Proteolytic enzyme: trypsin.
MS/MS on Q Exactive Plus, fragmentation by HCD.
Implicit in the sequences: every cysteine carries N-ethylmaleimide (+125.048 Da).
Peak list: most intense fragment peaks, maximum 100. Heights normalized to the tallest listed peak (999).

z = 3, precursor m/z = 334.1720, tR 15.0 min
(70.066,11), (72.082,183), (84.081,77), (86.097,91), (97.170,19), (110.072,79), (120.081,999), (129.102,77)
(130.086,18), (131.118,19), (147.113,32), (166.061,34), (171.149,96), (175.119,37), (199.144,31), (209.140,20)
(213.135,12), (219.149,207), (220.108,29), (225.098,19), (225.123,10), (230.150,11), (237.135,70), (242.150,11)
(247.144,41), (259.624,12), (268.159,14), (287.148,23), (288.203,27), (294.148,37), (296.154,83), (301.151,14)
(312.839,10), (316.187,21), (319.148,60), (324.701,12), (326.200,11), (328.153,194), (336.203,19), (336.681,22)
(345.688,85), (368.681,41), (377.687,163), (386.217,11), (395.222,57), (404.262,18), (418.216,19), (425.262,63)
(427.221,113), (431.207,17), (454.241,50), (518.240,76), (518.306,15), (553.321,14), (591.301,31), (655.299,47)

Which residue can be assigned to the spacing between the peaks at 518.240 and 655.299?
The peaks are 137.059 apart, matching histidine (H) with residue mass 137.059.

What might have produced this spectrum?
FVVHSHM[Oxidation]K
Confidence: 0.99

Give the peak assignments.
147.113 is y1, 294.148 is y2, 431.207 is y3, 518.240 is y4, 259.624 is y4++, 655.299 is y5, 328.153 is y5++, 377.687 is y6++, 427.221 is y7++, 247.144 is b2, 129.102 is y1-H2O, 130.086 is y1-NH3, 230.150 is y2-CH4SO, 454.241 is y4-CH4SO, 591.301 is y5-CH4SO, 296.154 is y5-CH4SO++, 319.148 is y5-H2O++, 345.688 is y6-CH4SO++, 368.681 is y6-H2O++, 395.222 is y7-CH4SO++, 418.216 is y7-H2O++, 219.149 is a2, 312.839 is precursor-CH4SO+++, 171.149 is internal-VV-CO, 199.144 is internal-VV, 209.140 is internal-VH-CO, 225.098 is internal-HS, 237.135 is internal-VH, 336.203 is internal-VVH, 72.082 is imm(V), 84.081 is imm(K-NH3), 110.072 is imm(H), 120.081 is imm(F)

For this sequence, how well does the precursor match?
Referenced to the computed m/z of 334.1726, the error is -1.8 ppm.

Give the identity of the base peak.
Peak m/z 120.081 -> imm(F): the immonium ion of phenylalanine.

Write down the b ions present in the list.
b2.